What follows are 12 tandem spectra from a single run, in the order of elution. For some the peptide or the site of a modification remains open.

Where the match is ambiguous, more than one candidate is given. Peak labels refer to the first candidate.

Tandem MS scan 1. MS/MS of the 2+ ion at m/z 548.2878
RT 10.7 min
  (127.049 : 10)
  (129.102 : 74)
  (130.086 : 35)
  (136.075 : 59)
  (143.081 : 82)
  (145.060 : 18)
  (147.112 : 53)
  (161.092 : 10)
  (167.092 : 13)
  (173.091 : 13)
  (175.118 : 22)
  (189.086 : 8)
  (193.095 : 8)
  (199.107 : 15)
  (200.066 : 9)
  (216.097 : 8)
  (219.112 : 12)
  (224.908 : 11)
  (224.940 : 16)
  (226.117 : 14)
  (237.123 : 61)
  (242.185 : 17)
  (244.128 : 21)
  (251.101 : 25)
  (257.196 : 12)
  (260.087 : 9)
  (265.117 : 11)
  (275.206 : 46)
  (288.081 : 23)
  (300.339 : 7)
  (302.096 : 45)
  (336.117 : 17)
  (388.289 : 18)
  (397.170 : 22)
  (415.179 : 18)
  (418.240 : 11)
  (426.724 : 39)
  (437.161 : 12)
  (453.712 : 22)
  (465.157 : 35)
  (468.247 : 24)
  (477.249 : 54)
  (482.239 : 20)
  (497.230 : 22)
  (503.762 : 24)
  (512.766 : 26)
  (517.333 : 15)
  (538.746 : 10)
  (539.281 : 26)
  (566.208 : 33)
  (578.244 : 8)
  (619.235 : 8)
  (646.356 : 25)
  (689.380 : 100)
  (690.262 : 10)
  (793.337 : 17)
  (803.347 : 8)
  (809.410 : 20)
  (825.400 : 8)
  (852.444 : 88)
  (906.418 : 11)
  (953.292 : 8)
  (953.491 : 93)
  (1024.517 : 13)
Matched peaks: 147.112: y1 +K | 275.206: y2 +K | 388.289: y3 +I | 517.333: y4 +E | 689.380: y5 +D(cam) | 852.444: y6 +Y | 426.724: y6²⁺ | 953.491: y7 +T | 477.249: y7²⁺ | 1024.517: y8 +A | 512.766: y8²⁺ | 143.081: b2 +AA | 244.128: b3 +T | 129.102: y1-H2O | 130.086: y1-NH3 | 257.196: y2-H2O | 468.247: y7-H2O²⁺ | 503.762: y8-H2O²⁺ | 226.117: b3-H2O | 690.262: b6-H2O | 803.347: b7-H2O | 539.281: precursor-H2O²⁺ | 173.091: AT internal | 237.123: TY-CO internal | 242.185: IK internal | 265.117: TY internal | 302.096: D(cam)E internal | 336.117: YD(cam) internal | 397.170: D(cam)EI-H2O internal | 415.179: D(cam)EI internal | 465.157: YD(cam)E internal | 566.208: TYD(cam)E internal | 578.244: YD(cam)EI internal | 136.075: imm(Y)
Rank 1: AATYD(cam)EIKK - 75% / something unlisted - 25%
Precursor neutral mass: 1094.561 Da

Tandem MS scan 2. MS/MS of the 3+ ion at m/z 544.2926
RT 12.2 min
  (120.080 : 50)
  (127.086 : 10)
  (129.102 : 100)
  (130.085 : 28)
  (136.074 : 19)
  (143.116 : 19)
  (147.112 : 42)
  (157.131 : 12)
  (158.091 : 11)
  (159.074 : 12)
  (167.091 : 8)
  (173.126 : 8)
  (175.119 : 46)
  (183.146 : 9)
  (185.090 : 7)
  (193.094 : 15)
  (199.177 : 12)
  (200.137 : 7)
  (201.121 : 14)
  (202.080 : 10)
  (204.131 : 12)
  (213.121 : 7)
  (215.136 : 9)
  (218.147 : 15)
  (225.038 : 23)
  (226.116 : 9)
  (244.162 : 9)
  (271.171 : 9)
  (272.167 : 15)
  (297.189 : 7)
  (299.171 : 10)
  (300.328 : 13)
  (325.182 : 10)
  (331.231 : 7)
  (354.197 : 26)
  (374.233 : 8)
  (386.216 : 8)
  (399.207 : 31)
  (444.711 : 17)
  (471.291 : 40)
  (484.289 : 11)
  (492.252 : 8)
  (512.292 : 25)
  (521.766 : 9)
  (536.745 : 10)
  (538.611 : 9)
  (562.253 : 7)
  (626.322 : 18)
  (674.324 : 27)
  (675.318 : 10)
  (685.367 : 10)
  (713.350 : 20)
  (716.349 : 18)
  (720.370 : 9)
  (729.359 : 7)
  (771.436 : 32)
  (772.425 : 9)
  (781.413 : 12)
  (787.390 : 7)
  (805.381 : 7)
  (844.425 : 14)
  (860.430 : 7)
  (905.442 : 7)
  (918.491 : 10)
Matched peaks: 147.112: y1 +K | 374.233: y4 +GGL | 471.291: y5 +P | 771.436: y8 +GDK | 386.216: y8²⁺ | 918.491: y9 +F | 399.207: b3 +(cam)-RGQ | 512.292: b4 +I | 626.322: b5 +N | 713.350: b6 +S | 860.430: b7 +F | 129.102: y1-H2O | 130.085: y1-NH3 | 685.367: a6 | 538.611: precursor-NH3³⁺ | 299.171: GQI internal | 325.182: PGGL internal | 120.080: imm(F)
Rank 1: (cam)-RGQINSFGDKPGGLK - 60% / something unlisted - 40%
Precursor neutral mass: 1629.856 Da

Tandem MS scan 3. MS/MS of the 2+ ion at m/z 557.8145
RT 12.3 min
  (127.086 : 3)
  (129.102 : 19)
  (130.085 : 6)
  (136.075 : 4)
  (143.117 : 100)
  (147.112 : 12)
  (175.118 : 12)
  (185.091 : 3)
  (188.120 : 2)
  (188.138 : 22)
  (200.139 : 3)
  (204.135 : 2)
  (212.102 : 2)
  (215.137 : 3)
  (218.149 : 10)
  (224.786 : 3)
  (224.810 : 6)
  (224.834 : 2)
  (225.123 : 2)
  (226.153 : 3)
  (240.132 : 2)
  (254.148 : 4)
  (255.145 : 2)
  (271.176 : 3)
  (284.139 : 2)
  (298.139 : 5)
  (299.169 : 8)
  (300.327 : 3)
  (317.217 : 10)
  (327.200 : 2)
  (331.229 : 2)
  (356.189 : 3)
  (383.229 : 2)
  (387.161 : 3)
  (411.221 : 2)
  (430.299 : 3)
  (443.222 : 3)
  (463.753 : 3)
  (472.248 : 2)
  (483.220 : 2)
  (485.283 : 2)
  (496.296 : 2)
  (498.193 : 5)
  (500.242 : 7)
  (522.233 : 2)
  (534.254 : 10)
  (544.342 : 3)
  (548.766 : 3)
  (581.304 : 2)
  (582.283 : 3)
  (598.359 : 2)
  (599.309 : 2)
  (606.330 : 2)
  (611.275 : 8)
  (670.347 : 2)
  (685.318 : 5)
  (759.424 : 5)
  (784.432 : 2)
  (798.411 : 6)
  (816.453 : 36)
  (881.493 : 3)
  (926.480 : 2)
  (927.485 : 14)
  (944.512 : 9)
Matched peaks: 147.112: y1 +K | 218.149: y2 +A | 317.217: y3 +V | 430.299: y4 +I | 544.342: y5 +N | 759.424: y7 +SQ | 816.453: y8 +G | 944.512: y9 +Q | 299.169: b2 +(cam)-IQ | 356.189: b3 +G | 443.222: b4 +S | 685.318: b6 +QN | 798.411: b7 +I | 129.102: y1-H2O | 130.085: y1-NH3 | 200.139: y2-H2O | 927.485: y9-NH3 | 463.753: y9-H2O²⁺ | 143.117: a1 | 271.176: a2 | 327.200: NIV internal | 387.161: GSQN internal
Rank 1: (cam)-IQGSQNIVAK - 90%
PTMs: carbamidomethylation on the N-terminus
Precursor error: +0.2 ppm
Backbone bonds with an ion: 9 of 9
Precursor neutral mass: 1113.614 Da

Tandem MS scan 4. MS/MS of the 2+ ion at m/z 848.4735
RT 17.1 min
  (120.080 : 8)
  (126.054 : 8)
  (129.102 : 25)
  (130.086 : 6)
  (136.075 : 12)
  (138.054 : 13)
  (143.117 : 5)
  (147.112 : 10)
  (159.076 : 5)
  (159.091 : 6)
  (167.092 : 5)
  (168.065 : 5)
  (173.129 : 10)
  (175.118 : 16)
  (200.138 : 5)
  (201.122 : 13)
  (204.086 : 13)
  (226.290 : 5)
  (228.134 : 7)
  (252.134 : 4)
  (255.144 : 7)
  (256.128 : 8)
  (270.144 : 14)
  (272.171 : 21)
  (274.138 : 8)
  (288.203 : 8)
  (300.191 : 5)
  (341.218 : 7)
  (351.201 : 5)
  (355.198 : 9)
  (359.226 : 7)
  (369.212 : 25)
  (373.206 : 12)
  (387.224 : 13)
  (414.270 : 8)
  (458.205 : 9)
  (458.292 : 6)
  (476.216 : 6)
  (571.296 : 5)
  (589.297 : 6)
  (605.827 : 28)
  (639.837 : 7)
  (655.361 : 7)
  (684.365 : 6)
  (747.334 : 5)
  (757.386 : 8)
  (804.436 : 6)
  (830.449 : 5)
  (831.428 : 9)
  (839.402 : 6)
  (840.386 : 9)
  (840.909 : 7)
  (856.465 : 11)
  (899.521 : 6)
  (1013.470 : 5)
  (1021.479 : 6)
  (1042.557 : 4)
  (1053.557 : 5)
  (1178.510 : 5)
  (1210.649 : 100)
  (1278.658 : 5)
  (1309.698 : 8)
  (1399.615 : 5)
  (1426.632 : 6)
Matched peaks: 175.118: y1 +R | 272.171: y2 +P | 757.386: y6 | 856.465: y7 +V | 1042.557: y9 +SV | 1210.649: y11 +PA | 605.827: y11²⁺ | 655.361: y12²⁺ +V | 201.122: b2 +LS | 387.224: b4 +SV | 255.144: y2-NH3 | 270.144: b3-H2O | 369.212: b4-H2O | 1278.658: b13-H2O | 173.129: a2 | 359.226: a4 | 159.076: AS internal | 256.128: PAS internal | 274.138: SSV internal | 355.198: VPAS internal | 373.206: SSVV internal
Rank 1: LSSVVPASVVGE(cam)NKPR - 65% / LSSVVPASVVGENK(cam)PR - 5% / something unlisted - 30%
Precursor neutral mass: 1694.932 Da

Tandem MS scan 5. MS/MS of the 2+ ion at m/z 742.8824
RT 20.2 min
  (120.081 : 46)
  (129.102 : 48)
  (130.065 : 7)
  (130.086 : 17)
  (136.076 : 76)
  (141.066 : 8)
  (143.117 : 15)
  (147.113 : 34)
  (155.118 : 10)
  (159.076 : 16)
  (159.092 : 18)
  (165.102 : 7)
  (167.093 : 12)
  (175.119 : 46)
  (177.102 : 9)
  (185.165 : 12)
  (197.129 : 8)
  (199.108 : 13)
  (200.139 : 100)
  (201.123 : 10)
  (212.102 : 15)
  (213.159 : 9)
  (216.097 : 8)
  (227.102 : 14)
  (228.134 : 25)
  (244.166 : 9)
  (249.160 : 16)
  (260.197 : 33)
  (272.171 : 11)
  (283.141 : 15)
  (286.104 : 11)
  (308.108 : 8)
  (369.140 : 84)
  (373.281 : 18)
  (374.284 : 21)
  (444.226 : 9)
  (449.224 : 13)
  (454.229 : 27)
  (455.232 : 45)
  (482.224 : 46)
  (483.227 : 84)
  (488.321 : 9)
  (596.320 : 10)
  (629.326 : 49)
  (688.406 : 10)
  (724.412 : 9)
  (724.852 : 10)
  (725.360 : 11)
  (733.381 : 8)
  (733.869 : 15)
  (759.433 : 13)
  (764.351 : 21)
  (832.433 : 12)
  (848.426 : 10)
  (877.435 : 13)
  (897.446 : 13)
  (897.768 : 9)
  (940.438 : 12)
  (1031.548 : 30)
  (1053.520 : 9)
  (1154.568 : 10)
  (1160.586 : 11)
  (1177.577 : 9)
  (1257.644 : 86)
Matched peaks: 175.119: y1 +R | 488.321: y4 +SLL | 688.406: y6 +AE | 759.433: y7 +A | 1031.548: y10 +GSQ | 1160.586: y11 +E | 1257.644: y12 +P | 629.326: y12²⁺ | 228.134: b2 +(cam)-AV | 454.229: b4 +PE | 200.139: a2
Rank 1: (cam)-AVPEGSQAAESLLR - 40% / something unlisted - 60%
Precursor neutral mass: 1483.750 Da

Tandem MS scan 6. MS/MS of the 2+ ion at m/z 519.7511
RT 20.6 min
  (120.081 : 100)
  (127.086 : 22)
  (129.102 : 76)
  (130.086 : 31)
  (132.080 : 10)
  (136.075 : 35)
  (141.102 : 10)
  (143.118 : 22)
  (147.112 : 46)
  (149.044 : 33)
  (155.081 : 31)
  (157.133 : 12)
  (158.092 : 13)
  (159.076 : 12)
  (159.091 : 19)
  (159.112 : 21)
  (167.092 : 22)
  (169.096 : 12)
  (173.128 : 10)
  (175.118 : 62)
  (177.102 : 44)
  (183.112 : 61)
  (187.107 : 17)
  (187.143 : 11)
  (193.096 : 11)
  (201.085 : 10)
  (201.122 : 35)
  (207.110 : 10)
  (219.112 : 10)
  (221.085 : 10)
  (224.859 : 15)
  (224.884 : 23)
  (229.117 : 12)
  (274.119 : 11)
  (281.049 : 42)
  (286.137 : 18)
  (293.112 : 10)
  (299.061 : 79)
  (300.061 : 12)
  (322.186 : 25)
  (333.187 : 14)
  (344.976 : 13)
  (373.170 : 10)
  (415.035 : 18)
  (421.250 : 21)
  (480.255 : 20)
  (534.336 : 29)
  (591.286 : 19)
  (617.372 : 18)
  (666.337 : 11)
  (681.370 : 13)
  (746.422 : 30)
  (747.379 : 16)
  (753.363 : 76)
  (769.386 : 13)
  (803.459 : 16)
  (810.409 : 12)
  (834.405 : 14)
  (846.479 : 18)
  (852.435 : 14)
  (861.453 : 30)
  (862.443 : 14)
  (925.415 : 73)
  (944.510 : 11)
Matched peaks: 175.118: y1 +R | 333.187: y3 +GT | 480.255: y4 +F | 666.337: y5 +W | 753.363: y6 +S | 925.415: y7 +D(cam) | 286.137: b2 +ID(cam) | 373.170: b3 +S | 158.092: y1-NH3 | 120.081: imm(F) | 159.091: imm(W)
Rank 1: ID(cam)SWFGTR - 90%
PTMs: carbamidomethylation on D2
Precursor error: -5.2 ppm
Backbone bonds with an ion: 6 of 7
Precursor neutral mass: 1037.488 Da

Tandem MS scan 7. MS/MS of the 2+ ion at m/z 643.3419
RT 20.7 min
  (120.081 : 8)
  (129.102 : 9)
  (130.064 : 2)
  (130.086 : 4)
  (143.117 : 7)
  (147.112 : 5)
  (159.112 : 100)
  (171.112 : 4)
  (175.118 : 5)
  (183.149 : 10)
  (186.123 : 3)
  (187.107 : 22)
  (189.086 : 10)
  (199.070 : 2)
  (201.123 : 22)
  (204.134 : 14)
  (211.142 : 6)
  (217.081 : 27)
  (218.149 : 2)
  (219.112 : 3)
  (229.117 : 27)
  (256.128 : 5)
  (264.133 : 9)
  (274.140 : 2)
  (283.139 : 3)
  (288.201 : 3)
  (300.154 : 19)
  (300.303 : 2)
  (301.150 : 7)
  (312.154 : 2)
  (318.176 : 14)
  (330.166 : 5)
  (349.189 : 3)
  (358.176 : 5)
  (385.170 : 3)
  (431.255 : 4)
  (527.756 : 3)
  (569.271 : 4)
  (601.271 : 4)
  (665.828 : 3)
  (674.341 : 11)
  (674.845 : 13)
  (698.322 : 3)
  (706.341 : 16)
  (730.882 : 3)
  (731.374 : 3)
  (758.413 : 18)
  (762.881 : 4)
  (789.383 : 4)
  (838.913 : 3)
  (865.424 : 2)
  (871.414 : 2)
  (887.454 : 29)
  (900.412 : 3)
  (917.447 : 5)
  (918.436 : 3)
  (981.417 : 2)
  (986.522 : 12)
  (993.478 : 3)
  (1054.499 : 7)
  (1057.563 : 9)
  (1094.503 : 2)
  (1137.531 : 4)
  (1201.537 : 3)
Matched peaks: 175.118: y1 +R | 288.201: y2 +I | 758.413: y6 | 887.454: y7 +E | 986.522: y8 +V | 1057.563: y9 +A | 229.117: b2 +DL | 300.154: b3 +A | 201.123: a2
Rank 1: DLAVEGNE(cam)IIR - 70% / something unlisted - 30%
Precursor neutral mass: 1284.669 Da

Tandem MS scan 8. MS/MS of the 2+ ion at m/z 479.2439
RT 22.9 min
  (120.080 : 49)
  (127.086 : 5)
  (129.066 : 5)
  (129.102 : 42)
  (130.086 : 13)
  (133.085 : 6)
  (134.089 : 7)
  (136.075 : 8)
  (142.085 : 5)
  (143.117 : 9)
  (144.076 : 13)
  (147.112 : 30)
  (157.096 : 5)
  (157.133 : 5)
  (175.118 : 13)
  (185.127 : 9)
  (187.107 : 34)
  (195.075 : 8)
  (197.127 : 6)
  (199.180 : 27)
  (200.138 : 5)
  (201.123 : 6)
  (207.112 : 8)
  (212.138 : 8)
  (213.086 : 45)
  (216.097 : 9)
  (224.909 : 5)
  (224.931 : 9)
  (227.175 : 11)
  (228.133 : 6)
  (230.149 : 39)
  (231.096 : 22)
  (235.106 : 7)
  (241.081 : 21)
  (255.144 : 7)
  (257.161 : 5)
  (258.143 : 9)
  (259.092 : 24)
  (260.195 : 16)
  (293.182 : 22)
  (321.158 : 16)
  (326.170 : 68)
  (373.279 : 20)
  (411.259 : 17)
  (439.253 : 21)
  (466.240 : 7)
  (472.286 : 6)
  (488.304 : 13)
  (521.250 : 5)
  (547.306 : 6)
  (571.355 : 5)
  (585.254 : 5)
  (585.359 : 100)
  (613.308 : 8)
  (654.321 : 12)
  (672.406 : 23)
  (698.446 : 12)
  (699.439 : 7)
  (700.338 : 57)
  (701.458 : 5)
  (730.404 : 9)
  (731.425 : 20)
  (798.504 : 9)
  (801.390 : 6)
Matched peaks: 147.112: y1 +K | 321.158: y2 +C(pam) | 654.321: y5 +SFV | 801.390: y6 +F | 157.096: b2 +GV | 130.086: y1-NH3 | 129.102: a2 | 120.080: imm(F)
Rank 1: GVFSFVC(pam)K - 35% / GVFTFVC(cam)K - 10% / something unlisted - 55%
Precursor neutral mass: 956.473 Da

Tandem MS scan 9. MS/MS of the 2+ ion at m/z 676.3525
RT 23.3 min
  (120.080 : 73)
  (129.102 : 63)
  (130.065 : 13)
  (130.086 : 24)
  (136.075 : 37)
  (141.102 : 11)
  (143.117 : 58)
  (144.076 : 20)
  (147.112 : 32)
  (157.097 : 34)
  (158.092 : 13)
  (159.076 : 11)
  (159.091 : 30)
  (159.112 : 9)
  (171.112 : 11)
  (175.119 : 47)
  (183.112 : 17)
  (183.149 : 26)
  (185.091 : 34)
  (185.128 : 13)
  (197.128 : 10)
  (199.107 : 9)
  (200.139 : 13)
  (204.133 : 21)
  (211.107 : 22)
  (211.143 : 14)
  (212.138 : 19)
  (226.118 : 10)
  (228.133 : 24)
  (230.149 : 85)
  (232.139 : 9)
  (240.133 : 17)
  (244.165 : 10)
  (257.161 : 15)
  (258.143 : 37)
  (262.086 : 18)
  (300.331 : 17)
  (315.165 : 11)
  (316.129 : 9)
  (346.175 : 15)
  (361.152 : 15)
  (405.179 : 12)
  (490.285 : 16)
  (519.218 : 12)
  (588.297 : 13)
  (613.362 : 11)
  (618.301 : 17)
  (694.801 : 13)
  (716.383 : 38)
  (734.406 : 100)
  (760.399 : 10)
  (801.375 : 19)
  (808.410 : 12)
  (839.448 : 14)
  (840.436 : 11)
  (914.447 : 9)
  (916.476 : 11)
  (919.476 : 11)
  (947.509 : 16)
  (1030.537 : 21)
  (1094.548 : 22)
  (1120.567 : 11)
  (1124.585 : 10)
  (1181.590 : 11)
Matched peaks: 147.112: y1 +K | 490.285: y4 +TLE | 734.406: y6 +PF | 947.509: y8 +NV | 1094.548: y9 +M(ox) | 258.143: b2 +(cam)-SL | 405.179: b3 +M(ox) | 519.218: b4 +N | 129.102: y1-H2O | 130.086: y1-NH3 | 240.133: b2-H2O | 230.149: a2 | 346.175: PFT internal | 361.152: M(ox)NV internal | 588.297: PFTLE internal | 120.080: imm(F)
Rank 1: (cam)-SLM(ox)NVPFTLEK - 70% / something unlisted - 30%
Precursor neutral mass: 1350.690 Da

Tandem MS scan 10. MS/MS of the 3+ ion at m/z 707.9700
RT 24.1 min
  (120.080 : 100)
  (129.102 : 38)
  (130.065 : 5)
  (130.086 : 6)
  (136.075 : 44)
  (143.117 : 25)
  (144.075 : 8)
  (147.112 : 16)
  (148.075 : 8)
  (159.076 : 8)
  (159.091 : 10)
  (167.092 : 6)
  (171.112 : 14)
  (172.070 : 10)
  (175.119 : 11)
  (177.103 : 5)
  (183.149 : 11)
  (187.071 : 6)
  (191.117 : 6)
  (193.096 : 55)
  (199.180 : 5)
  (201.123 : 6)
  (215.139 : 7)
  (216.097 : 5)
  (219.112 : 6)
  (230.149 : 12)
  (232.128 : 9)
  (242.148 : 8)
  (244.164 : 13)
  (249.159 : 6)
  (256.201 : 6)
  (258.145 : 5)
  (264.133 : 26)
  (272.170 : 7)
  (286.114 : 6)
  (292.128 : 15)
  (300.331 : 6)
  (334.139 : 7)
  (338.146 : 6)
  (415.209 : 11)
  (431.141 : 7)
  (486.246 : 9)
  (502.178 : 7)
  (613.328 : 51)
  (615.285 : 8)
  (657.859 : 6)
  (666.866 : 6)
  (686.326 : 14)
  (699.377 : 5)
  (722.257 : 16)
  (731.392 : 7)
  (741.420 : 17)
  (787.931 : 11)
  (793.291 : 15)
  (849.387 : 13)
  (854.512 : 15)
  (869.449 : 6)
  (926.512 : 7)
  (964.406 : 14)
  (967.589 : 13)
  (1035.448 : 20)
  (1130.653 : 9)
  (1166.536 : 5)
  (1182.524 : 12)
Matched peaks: 147.112: y1 +K | 415.209: y3 +HM | 486.246: y4 +A | 615.285: y5 +E | 686.326: y6 +A | 849.387: y7 +Y | 964.406: y8 +D | 1035.448: y9 +A | 1182.524: y10 +F | 292.128: b2 +(cam)-YA | 722.257: b6 | 793.291: b7 +A | 129.102: y1-H2O | 130.086: y1-NH3 | 193.096: a1 | 264.133: a2 | 159.076: AD-CO internal | 187.071: AD internal | 191.117: AF-CO internal | 219.112: AF internal | 334.139: DAF internal | 338.146: EAH internal | 431.141: ADED internal | 120.080: imm(F) | 136.075: imm(Y)
Rank 1: (cam)-YAADEDAFFADYAEAHMK - 75% / something unlisted - 25%
Precursor neutral mass: 2120.888 Da

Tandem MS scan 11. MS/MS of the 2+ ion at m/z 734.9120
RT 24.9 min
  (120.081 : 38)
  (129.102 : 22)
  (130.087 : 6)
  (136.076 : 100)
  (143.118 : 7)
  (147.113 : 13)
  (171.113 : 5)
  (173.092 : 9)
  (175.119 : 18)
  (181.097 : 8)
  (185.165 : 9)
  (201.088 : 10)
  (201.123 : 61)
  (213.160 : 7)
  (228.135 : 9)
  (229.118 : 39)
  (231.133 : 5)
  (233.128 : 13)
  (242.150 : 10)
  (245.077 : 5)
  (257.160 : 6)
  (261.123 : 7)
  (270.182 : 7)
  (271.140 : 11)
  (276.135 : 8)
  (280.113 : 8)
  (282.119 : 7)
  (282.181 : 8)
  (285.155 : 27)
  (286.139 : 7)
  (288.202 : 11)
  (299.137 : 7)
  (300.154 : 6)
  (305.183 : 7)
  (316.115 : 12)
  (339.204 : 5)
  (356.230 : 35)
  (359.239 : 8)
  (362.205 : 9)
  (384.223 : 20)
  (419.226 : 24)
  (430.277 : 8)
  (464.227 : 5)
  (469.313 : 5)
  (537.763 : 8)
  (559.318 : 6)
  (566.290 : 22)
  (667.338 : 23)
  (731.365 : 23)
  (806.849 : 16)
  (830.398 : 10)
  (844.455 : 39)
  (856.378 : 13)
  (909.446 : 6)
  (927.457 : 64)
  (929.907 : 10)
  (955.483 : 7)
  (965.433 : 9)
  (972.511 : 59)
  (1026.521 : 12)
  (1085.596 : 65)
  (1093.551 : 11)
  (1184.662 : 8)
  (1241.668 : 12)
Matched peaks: 175.119: y1 +R | 288.202: y2 +L | 359.239: y3 +A | 430.277: y4 +A | 559.318: y5 +E | 731.365: y6 +D(cam) | 844.455: y7 +I | 972.511: y8 +Q | 1085.596: y9 +I | 1184.662: y10 +V | 228.135: b3 +GGI | 285.155: b4 +G | 384.223: b5 +V | 955.483: y8-NH3 | 1093.551: b11-NH3 | 257.160: a4 | 356.230: a5 | 270.182: IGV internal
Rank 1: GGIGVIQID(cam)EAALR - 70% / something unlisted - 30%
Precursor neutral mass: 1467.809 Da

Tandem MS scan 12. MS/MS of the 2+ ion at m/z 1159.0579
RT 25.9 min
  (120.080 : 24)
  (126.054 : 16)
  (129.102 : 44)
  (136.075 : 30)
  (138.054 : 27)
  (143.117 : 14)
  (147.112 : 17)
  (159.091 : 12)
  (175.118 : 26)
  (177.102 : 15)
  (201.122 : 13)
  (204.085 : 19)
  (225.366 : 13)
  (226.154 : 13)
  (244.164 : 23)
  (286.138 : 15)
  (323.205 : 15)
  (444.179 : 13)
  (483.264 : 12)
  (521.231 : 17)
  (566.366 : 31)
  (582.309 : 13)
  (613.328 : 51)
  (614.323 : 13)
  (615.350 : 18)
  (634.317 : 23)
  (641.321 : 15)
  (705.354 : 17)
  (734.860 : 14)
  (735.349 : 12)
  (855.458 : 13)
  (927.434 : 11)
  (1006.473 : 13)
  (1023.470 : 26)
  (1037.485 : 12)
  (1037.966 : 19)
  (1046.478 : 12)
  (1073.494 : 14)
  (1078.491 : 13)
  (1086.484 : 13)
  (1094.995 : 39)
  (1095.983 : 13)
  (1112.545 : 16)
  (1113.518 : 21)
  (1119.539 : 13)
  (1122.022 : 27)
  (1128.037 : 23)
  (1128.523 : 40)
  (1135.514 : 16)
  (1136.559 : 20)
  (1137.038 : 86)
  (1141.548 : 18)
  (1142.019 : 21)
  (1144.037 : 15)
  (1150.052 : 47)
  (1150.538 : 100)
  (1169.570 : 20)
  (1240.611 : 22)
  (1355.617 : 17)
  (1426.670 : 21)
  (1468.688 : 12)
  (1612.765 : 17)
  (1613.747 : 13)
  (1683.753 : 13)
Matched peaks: 175.118: y1 +R | 615.350: y5 | 1112.545: y10 | 1169.570: y11 +G | 1240.611: y12 +A | 1355.617: y13 +D | 1426.670: y14 +A | 1612.765: y15 +W | 1006.473: y19²⁺ | 521.231: b4 | 634.317: b5 +L | 705.354: b6 +A | 177.102: a1 | 1150.052: precursor-H2O²⁺ | 1150.538: precursor-NH3²⁺ | 120.080: imm(F) | 159.091: imm(W)
Rank 1: (cam)-FTSQLAWADAGPEAAEPEITR - 70% / something unlisted - 30%
Precursor neutral mass: 2316.101 Da

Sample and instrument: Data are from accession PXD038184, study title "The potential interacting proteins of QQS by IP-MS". The sample originates from Arabidopsis thaliana. Experimental condition: material: anthers; time: flower stage 12-15; extract: immunoprecipitate. Enzymatic digestion was performed using trypsin. The instrument was LTQ, and the fragmentation method was HCD.